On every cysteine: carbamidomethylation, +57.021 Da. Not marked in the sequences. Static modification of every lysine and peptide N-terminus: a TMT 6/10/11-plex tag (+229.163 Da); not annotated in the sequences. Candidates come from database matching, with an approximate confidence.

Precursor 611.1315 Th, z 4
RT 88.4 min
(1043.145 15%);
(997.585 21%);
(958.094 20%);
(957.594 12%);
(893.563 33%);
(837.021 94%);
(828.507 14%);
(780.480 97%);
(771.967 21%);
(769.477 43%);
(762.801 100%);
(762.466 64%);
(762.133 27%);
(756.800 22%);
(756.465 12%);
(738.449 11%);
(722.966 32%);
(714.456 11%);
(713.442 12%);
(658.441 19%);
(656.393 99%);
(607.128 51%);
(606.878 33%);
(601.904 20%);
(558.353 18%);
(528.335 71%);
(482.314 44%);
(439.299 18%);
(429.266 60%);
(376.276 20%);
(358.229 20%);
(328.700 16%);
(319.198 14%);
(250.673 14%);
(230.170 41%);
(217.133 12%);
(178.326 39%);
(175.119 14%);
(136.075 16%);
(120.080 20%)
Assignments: 656.39 = b4; 780.48 = y9^2; 837.02 = y10^2; 528.34 = b3; 429.27 = b2; 607.13 = p-NH3^4 iso1; 482.31 = y8^3; 769.48 = b5; 230.17 = cleaved tag; 606.88 = p-NH3^4; 893.56 = y11^2; 722.97 = y8^2; 756.80 = b14^3 iso1; 997.59 = b7; 771.97 = y9-NH3^2; 958.09 = y12^2 iso1; 601.90 = y6^2; 358.23 = b1; 658.44 = y7^2; 558.35 = y10^3; 439.30 = y7^3; 175.12 = y1; 828.51 = y10-NH3^2; 957.59 = y12^2; 756.47 = b14^3; 714.46 = y8-NH3^2
Ranking:
1. QAVQILDELAEKLKR, firm, 99%
Modified residues: only the fixed ones
Molecular formula: C101[13C]12H196N25[15N]3O30
Calculated monoisotopic mass: 2440.4986 Da
Precursor mass error: -0.7 ppm
Bonds covered: 10 of 14
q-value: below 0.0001
Organism: Homo sapiens
Observed mass: 2440.497 Da
Residues the ladder does not order: A10-K14

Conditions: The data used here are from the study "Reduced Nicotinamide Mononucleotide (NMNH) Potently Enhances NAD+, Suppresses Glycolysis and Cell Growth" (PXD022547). The biological material was derived from Homo sapiens. The enzyme used for digestion was trypsin. Measured on Orbitrap Fusion Lumos (HCD).